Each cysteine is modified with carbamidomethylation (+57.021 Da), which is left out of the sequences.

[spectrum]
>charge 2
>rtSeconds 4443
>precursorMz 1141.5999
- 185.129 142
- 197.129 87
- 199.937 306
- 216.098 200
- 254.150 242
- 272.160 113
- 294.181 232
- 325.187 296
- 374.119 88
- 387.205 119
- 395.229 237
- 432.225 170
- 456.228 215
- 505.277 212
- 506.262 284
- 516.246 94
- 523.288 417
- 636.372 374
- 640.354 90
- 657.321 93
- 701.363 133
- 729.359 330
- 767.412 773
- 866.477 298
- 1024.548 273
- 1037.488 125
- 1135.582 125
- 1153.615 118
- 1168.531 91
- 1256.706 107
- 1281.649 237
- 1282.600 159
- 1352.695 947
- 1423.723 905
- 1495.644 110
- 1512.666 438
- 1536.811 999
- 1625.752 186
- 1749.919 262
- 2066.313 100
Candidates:
1) FGLNTGGVLAAEQSAVMIQTFK (confidence 99%)
Modified residues: none | Calculated monoisotopic mass: 2281.1777 Da | Precursor mass error: +3.3 ppm | Backbone bonds with an ion: 13 of 21 | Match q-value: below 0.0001 | Precursor neutral mass: 2281.185 Da | Order not shown by the fragments: F1-N4, G6-V8, E12-Q13, S14-A15, F21-K22
Identified fragments: y14 at 1536.811, y12 at 1352.695, y13 at 1423.723, y6 at 767.412, y4 at 523.288, y5 at 636.372, b8-NH3 at 729.359, y7 at 866.477, y4-NH3 at 506.262, y9 at 1024.548, y17 at 1749.919, y11 at 1281.649, y3 at 395.229, y2 at 294.181, y4-H2O at 505.277, int NT at 216.098, b4 at 432.225, int LA at 185.129, y10-NH3 at 1135.582, b5-NH3 at 516.246

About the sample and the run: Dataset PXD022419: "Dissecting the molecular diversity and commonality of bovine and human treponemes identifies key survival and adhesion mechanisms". Sample details: organism: Treponema phagedenis; material: cell pellet. The proteins underwent trypsin digestion. Acquisition was done on Q Exactive.